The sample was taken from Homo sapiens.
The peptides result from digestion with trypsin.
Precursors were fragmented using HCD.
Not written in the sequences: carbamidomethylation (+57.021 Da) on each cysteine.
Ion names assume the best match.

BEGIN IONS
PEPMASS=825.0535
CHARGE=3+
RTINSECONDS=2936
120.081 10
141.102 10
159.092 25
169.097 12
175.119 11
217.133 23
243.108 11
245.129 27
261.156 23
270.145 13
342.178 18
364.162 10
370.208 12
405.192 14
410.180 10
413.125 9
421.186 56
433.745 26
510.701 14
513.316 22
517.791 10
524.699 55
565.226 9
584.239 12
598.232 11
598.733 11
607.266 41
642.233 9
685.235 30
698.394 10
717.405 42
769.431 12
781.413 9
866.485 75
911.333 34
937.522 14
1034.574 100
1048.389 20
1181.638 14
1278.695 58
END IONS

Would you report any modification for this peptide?
Yes. Modification(s): carbamylation on the N-terminus.

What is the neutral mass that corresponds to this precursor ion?
2472.139 Da, obtained as 3 × (m/z − 1.00728).

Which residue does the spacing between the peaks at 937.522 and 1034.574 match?
gap=97.052; residue=proline (P); residue mass=97.053

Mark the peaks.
{"y1": 175.119, "y4": 513.316, "y6": 698.394, "y7": 769.431, "y8": 866.485, "y8++": 433.745, "y9": 937.522, "y10": 1034.574, "y10++": 517.791, "y11": 1181.638, "y12": 1278.695, "b3": 410.180, "b5": 685.235, "b7": 911.333, "b8": 1048.389, "b8++": 524.699, "b9++": 598.232, "internal PA-CO": 141.102, "internal PA": 169.097, "internal FP-CO": 217.133, "internal FP": 245.129, "internal PEH": 364.162, "internal HCD": 413.125, "F immonium": 120.081, "b9++ M+1": 598.733}

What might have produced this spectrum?
(carb)-TQHCDPEHFPFPAPANAPLQR
Match confidence: 99%
Could also be: none found